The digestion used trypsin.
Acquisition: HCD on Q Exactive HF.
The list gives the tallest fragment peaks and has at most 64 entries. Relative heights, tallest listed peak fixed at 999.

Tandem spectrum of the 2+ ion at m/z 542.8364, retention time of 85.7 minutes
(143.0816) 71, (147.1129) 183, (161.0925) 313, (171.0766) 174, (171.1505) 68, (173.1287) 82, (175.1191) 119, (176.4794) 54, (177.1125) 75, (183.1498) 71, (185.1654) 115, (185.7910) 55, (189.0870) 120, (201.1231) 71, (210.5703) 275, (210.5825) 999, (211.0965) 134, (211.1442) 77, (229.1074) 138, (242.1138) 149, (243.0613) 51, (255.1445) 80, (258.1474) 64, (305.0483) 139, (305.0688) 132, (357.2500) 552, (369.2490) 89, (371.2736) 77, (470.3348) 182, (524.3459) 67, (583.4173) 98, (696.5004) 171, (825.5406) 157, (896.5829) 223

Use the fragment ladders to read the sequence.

A neutral mass of 1083.658 Da follows from the precursor at m/z 542.8364 with charge 2+.

In the y series, reading runs from the C-terminus and begins at water plus a proton (19.018):
y1 147.1129: +128.0951 = K
y3 357.2500: +210.1371 = a gap that could be L/I + P
y4 470.3348: +113.0848 = L/I
y5 583.4173: +113.0825 = L/I
y6 696.5004: +113.0831 = L/I
y7 825.5406: +129.0402 = E
y8 896.5829: +71.0423 = A
The whole peptide (MH+) lies 188.08 above the last y ion, matching a gap that could be S + T

These singly charged ions give only part of the sequence: <188.08>AELLL<210.1371>K. L is written for L/I.

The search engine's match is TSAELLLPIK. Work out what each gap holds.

188.08: TS, 188.080 by calculation
210.1371: PI, 210.137 by calculation
Peptide mass: 1083.654 Da (calculated).

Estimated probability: 99%
Labelled peaks: 357.2500 = y3 | 161.0925 = a2 | 896.5829 = y8 | 147.1129 = y1 | 470.3348 = y4 | 171.0766 = b2-H2O | 696.5004 = y6 | 825.5406 = y7 | 242.1138 = b3-H2O | 189.0870 = b2 | 583.4173 = y5 | 211.1442 = internal LP | 183.1498 = internal LP-CO